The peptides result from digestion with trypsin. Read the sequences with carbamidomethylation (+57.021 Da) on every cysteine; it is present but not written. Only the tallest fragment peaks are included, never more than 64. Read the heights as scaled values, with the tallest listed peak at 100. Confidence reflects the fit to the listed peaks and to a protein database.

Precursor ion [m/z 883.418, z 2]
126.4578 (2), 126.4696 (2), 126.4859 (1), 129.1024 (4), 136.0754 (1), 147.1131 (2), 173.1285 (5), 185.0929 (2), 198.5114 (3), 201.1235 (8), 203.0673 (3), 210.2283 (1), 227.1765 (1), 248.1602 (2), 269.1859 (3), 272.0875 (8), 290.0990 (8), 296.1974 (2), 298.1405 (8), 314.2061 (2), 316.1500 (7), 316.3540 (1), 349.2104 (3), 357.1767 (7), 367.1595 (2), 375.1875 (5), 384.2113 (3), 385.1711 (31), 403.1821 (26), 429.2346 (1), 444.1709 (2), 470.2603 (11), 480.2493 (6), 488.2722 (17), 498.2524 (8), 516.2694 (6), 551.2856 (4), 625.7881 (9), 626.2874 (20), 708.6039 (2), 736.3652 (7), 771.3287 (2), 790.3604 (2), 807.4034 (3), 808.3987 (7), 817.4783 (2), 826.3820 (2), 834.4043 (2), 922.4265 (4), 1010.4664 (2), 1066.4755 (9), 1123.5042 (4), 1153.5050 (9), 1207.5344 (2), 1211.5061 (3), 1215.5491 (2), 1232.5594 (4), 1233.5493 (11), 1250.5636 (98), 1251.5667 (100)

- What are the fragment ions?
  y1 +K 147.1131, y2 +T 248.1602, y3 +T 349.2104, y4 +M 480.2493, y5 +A 551.2856, y7 +GQ 736.3652, y8 +A 807.4034, y9 +D 922.4265, y11 +GS 1066.4755, y12 +S 1153.5050, y13 +P 1250.5636, y13^2 625.7881, b2 +LS 201.1235, b3 +D 316.1500, b4 +S 403.1821, b5 +L 516.2694, b13 1215.5491, y1-18 129.1024, y13-18 1232.5594, y13-17 1233.5493, b3-18 298.1405, b4-18 385.1711, b5-18 498.2524, a2 173.1285, a4 375.1875, a5 488.2722, int PS 185.0929, int SD 203.0673, int SDS-18 272.0875, int SDS 290.0990, int PSGSD 444.1709, y13+i 1251.5667

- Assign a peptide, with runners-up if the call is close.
  1. LSDSLPSGSDAGQAMTTK: 99%

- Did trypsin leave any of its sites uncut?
  Zero missed sites.